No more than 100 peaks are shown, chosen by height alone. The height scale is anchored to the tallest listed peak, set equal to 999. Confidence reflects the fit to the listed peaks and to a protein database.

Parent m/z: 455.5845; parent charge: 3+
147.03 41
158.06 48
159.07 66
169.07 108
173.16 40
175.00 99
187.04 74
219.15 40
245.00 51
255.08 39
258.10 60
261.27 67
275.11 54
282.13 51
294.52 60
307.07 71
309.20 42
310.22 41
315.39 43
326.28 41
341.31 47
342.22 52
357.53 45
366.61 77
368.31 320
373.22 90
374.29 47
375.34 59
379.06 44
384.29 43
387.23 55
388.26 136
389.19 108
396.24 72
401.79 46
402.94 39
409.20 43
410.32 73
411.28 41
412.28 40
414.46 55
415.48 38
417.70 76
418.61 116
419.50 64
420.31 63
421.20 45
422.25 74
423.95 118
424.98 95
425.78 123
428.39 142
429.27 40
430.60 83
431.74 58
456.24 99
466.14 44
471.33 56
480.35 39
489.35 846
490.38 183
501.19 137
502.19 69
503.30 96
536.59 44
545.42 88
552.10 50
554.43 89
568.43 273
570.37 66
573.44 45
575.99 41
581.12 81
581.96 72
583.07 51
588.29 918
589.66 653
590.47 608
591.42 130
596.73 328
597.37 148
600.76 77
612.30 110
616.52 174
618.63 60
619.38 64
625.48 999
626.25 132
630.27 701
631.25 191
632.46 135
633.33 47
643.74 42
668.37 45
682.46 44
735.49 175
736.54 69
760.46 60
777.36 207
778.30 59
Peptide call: unassigned
Precursor neutral mass: 1363.732 Da

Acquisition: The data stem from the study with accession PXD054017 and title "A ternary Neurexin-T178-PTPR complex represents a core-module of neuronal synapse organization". Species in the dataset: Mus musculus and Rattus norvegicus. Experimental condition: material: brain membrane fraction; genotype: HA-NLGN1 knock-in; treatment: affinity purification with anti-HA-NLGN1; method: Orbitrap Elite, CID top10. Enzyme: trypsin. Expect fragment mass errors of up to 0.5 m/z.